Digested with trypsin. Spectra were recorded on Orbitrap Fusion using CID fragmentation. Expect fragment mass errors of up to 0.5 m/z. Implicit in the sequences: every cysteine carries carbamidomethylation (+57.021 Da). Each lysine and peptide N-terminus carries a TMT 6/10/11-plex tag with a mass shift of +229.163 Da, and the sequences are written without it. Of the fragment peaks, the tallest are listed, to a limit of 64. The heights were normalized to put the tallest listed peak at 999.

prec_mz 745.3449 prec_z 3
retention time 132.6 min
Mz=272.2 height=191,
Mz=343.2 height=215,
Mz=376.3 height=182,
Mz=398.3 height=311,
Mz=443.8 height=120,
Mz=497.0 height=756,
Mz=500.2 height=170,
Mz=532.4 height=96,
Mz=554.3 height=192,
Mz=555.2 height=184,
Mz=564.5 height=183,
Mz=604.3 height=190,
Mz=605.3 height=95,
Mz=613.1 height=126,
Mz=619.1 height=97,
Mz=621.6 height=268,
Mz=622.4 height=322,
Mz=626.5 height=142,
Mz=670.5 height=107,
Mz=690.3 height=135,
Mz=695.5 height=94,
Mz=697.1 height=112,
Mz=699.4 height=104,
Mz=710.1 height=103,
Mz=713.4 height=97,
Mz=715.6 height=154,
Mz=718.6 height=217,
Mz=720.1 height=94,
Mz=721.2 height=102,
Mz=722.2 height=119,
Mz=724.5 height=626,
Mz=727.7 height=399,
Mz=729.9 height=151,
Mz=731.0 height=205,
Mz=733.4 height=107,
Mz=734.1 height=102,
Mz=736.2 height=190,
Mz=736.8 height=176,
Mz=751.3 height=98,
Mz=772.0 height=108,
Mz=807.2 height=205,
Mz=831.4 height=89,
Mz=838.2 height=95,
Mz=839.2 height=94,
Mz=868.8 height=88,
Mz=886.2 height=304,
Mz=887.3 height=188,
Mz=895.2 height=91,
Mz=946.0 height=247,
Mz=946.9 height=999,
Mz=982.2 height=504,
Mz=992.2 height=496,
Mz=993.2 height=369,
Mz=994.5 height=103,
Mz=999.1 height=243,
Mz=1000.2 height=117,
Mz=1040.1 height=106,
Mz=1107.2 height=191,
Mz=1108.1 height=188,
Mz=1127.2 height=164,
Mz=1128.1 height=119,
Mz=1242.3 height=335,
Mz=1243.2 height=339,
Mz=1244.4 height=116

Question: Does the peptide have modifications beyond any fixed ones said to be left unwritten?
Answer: Yes. To be listed: oxidation on M5.

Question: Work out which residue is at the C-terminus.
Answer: The residue is arginine (R).

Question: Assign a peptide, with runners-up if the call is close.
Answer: AYDCM[Oxidation]LQDPGSFNFAPR (firm)

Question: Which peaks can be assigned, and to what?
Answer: 376.3 = y6 2+, 497.0 = y9 2+, 554.3 = y10 2+, 604.3 = y5, 605.3 = y5 isotope, 621.6 = b8 2+, 721.2 = b4-H2O, 751.3 = y6, 838.2 = y7, 886.2 = b5, 887.3 = b5 isotope, 895.2 = y8, 946.9 = b14 2+, 982.2 = b15 2+, 992.2 = y9, 993.2 = y9 isotope, 999.1 = b6, 1000.2 = b6 isotope, 1107.2 = y10, 1127.2 = b7, 1128.1 = b7 isotope, 1242.3 = b8

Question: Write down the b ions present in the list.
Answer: b5, b6, b7, b8, b14 and b15.

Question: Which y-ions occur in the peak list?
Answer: y5, y6, y7, y8, y9 and y10.

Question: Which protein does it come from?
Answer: Supervillin (SVIL, O95425), residues 1986 to 2002.

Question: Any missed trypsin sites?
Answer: None.